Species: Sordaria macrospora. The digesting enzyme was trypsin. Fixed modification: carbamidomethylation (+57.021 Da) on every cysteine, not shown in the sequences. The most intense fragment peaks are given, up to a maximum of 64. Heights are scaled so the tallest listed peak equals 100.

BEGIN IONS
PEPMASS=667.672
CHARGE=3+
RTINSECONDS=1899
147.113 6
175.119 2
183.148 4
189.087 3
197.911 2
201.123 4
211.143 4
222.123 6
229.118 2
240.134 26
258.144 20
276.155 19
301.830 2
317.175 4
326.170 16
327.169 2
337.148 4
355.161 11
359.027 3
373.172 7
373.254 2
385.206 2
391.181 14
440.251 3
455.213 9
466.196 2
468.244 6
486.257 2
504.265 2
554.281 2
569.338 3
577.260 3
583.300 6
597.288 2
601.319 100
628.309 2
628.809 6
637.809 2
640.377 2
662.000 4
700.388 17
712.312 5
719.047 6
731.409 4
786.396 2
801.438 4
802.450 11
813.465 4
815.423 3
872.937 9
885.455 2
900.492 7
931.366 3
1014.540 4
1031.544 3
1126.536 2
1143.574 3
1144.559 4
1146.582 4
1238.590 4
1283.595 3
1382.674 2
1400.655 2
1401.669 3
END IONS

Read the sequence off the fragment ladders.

Charge 3+ and m/z 667.672 put the neutral mass of the precursor at 1999.994 Da.

Beginning at water plus a proton (19.018), read the y ions from the C-terminus:
y1 147.113: +128.095 = K
y2 276.155: +129.042 = E
y3 391.181: +115.026 = D
y4 504.265: +113.084 = L/I
y5 601.319: +97.054 = P
y6 700.388: +99.069 = V
y7 813.465: +113.077 = L/I
y8 900.492: +87.027 = S
y9 1014.540: +114.048 = N
y10 1143.574: +129.034 = E
Spacing between the final y ion and MH+: 857.43 = an unread stretch

b series read N-terminus first; origin at a proton (1.007):
b2 258.144: +257.137 = possibly E + K, or R + T
b3 373.172: +115.028 = D
b4 486.257: +113.085 = L/I

Given the precursor mass, the b ion at 486.257 and the y ion at 1143.574 break bonds that are 372.18 apart: possibly W + W

Sequence with mass gaps: <gap 257.137>DL<gap 372.18>ENSLVPLDEK. Each L may be isoleucine.

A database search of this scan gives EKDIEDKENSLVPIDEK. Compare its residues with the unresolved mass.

The gap of 257.137 is EK, calculated 257.138.
The gap of 372.18 is EDK, calculated 372.164.
The peptide's calculated mass is 1999.995 Da.

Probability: 0.99
Annotated peaks: 147.113 y1+, 276.155 y2+, 391.181 y3+, 504.265 y4+, 601.319 y5+, 700.388 y6+, 813.465 y7+, 900.492 y8+, 1014.540 y9+, 1143.574 y10+, 258.144 b2+, 373.172 b3+, 486.257 b4+, 583.300 y5-H2O+, 240.134 b2-H2O+, 355.161 b3-H2O+, 468.244 b4-H2O+, 597.288 b5-H2O+, 712.312 b6-H2O+, 1283.595 b11-H2O+, 1382.674 b12-H2O+, 662.000 parent-NH3+++, 183.148 internal PI-CO, 201.123 internal SL, 211.143 internal PI, 229.118 internal DI, 326.170 internal PID, 455.213 internal PIDE